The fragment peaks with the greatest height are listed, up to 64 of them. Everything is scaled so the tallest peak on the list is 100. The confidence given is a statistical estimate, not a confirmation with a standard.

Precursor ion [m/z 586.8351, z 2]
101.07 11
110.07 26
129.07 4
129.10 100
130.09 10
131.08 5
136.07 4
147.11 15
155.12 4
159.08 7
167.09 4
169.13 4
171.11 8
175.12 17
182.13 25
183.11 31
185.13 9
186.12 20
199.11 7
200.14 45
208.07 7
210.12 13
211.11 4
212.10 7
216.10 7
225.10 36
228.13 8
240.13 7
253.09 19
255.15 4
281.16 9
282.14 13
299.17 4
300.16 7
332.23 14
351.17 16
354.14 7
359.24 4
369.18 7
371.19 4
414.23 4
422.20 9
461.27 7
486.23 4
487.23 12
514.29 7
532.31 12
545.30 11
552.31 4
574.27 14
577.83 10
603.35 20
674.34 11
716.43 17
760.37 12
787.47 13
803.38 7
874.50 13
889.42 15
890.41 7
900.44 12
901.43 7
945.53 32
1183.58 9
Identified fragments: 147.11 y1+; 332.23 y3+; 461.27 y4+; 532.31 y5+; 603.35 y6+; 716.43 y7+; 787.47 y8+; 874.50 y9+; 945.53 y10+; 228.13 b2+; 299.17 b3+; 129.10 y1-H2O+; 130.09 y1-NH3+; 514.29 y5-H2O+; 210.12 b2-H2O+; 211.11 b2-NH3+; 281.16 b3-H2O+; 282.14 b3-NH3+; 369.18 b4-NH3+; 101.07 a1+; 200.14 a2+; 577.83 parent-H2O++
Leading candidate: QVASALAAEGKK
Confidence: 0.99
Alternatives: -
Mods: none; Molecular formula: C50H89N15O17; Share of listed intensity explained: 47%; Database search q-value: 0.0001; From protein: assimilatory sulfite reductase (NADPH) (cys-2, Q7RZE3); Organism: Neurospora crassa; Residues the ladder does not order: Q1-V2, G10-K11

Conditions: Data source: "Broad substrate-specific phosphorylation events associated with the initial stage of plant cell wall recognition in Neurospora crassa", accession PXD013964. The sample was obtained from Neurospora crassa. The sample: strain: FGSC 2489; genotype: wild type; medium: Vogel's salts, pre-grown on 2% sucrose; treatment: glucomannodextrins; dose: 2 mM; time: 2 minute. Proteins were proteolysed with trypsin. The mass spectrometer was Q Exactive.